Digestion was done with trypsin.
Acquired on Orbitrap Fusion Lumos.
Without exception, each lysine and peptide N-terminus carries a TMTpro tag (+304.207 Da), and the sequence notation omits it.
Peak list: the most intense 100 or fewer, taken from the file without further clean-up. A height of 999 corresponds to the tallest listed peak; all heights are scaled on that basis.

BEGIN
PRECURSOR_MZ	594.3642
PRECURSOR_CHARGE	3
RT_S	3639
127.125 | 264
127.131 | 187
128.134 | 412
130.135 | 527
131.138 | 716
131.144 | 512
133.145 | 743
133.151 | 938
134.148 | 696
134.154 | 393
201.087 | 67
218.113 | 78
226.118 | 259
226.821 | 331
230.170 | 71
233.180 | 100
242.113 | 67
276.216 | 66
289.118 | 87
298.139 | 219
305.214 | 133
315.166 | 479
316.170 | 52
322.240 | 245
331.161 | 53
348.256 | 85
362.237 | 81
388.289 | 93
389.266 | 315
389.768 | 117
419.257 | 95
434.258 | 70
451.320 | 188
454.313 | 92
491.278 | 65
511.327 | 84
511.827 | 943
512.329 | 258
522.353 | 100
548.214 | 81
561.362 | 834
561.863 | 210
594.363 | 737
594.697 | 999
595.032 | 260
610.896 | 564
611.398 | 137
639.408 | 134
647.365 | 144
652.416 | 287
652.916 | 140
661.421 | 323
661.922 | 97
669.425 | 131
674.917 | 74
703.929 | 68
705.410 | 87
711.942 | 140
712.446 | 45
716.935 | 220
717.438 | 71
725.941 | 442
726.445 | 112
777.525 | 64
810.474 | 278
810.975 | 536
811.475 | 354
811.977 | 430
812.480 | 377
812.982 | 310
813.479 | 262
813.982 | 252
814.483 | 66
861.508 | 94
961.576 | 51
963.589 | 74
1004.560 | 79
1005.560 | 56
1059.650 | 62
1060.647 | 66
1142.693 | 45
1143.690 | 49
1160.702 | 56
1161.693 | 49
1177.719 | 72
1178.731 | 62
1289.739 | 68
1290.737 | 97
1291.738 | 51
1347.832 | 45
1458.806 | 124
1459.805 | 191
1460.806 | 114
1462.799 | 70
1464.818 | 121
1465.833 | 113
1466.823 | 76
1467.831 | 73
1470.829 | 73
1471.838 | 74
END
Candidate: EGITIADAVKR 85%
Modified residues: only the fixed ones
Elemental formula: C66[13C]14H139N17[15N]4O23
Calculated mass: 1780.0704 Da
Error: +0.2 ppm
Cleavages seen: 6 of 10
Observed mass: 1780.071 Da
Stretches of unproven order: A6-D7, A8-R11
Peak annotations: {"127.125": "tag reporter", "127.131": "tag reporter", "128.134": "tag reporter", "130.135": "tag reporter", "131.138": "tag reporter", "131.144": "tag reporter", "133.145": "tag reporter", "133.151": "tag reporter", "134.148": "tag reporter", "134.154": "tag reporter", "305.214": "tag ion", "389.266": "y4(2+)", "389.768": "y4(2+) M+1", "434.258": "b1", "491.278": "b2", "594.363": "p(3+)", "594.697": "p(3+) M+1", "595.032": "p(3+) M+2", "705.410": "b4", "777.525": "y4", "963.589": "y6", "1004.560": "b7", "1005.560": "b7 M+1", "1059.650": "y7-NH3", "1060.647": "y7-NH3 M+1", "1160.702": "y8-NH3", "1177.719": "y8", "1178.731": "y8 M+1", "1347.832": "y10"}